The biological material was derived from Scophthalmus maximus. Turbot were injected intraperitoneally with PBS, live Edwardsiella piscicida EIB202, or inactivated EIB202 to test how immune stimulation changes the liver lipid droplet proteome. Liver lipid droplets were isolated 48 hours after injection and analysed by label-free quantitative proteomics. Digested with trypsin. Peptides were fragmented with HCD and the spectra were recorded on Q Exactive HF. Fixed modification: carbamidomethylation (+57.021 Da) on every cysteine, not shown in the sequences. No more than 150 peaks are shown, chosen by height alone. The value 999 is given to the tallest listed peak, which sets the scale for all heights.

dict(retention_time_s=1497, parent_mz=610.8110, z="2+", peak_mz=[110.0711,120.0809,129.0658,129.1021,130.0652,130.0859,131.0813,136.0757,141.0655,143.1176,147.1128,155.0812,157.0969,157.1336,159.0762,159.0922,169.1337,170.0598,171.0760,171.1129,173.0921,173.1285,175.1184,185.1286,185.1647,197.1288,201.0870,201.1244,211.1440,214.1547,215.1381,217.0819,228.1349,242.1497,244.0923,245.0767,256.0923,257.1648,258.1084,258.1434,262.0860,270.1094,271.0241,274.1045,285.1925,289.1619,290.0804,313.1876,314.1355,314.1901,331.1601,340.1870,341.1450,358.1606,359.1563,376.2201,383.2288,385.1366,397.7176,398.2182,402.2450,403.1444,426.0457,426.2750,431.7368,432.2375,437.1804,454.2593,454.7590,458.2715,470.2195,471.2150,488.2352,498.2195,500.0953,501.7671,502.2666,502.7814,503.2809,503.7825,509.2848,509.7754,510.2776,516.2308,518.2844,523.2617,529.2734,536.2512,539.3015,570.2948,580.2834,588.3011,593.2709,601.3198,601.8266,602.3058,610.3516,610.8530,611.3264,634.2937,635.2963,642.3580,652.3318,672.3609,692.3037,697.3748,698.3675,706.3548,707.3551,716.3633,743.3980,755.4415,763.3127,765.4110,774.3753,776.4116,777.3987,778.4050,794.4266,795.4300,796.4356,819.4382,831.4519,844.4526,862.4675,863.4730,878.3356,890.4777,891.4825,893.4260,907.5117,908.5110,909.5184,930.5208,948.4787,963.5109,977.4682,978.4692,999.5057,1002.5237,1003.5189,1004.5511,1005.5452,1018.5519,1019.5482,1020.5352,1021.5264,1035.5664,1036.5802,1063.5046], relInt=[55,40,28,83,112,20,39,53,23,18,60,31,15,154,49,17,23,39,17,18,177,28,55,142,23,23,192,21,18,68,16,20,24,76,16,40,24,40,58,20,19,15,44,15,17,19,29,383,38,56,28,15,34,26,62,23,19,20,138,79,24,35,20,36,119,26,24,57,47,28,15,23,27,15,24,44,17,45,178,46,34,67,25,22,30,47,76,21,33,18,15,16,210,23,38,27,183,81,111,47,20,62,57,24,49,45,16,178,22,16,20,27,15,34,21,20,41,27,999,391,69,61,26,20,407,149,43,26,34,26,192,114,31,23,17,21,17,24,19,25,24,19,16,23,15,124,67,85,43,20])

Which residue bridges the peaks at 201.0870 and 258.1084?
gap=57.0214; residue=glycine (G); residue mass=57.0215

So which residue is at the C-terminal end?
That is lysine (K).

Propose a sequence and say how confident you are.
AEGTPLEFTQK
Reliability: very high

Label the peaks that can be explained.
147.1128 y1; 376.2201 y3; 652.3318 y5; 765.4110 y6; 862.4675 y7; 431.7368 y7++; 963.5109 y8; 1020.5352 y9; 201.0870 b2; 258.1084 b3; 359.1563 b4; 129.1021 y1-H2O; 130.0859 y1-NH3; 258.1434 y2-NH3; 844.4526 y7-H2O; 1002.5237 y9-H2O; 501.7671 y9-H2O++; 341.1450 b4-H2O; 173.0921 a2; 331.1601 a4; 340.1870 PLE internal; 588.3011 PLEFT internal; 716.3633 PLEFTQ internal; 120.0809 immonium F; 432.2375 y7++ isotope; 502.2666 y9-H2O++ isotope; 863.4730 y7 isotope; 1003.5189 y9-H2O isotope
Probably mixed in: GTDELLGVM(+15.99)DR, charge 2, m/z 611.29; its peaks: 159.0762 b2; 175.1184 y1; 274.1045 b3; 403.1444 b4; 437.1804 y3; 516.2308 b5; 536.2512 y4; 593.2709 y5; 706.3548 y6; 819.4382 y7; 948.4787 y8; 1063.5046 y9